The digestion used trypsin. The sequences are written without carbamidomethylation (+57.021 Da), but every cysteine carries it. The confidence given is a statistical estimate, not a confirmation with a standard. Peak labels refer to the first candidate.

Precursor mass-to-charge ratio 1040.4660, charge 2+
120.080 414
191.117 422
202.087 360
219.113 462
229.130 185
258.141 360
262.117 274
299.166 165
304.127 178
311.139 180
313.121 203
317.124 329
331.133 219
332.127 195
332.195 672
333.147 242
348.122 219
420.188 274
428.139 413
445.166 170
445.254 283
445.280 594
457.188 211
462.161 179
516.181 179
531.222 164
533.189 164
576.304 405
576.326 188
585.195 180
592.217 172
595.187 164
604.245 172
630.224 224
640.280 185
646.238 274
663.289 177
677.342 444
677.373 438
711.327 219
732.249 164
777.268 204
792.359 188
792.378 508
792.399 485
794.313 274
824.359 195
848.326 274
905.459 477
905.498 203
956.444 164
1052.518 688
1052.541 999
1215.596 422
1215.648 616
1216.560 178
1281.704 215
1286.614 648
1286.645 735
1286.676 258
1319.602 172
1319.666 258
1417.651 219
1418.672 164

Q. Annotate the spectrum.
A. 332.195 = y3, 445.280 = y4, 576.326 = y5, 677.373 = y6, 792.399 = y7, 905.459 = y8, 1052.541 = y9, 1215.596 = y10, 1286.645 = y11, 219.113 = b2, 420.188 = b4, 794.313 = b7, 258.141 = y2-NH3, 531.222 = b5-H2O, 646.238 = b6-NH3, 848.326 = b8-NH3, 191.117 = a2, 262.117 = FN internal, 311.139 = YF internal, 348.122 = DTM internal, 445.166 = NSEN internal, 120.080 = immonium F

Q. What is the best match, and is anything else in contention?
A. {"AFNSENMAYFIDTMLGQK": "99%"}

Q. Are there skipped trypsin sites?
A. No missed sites.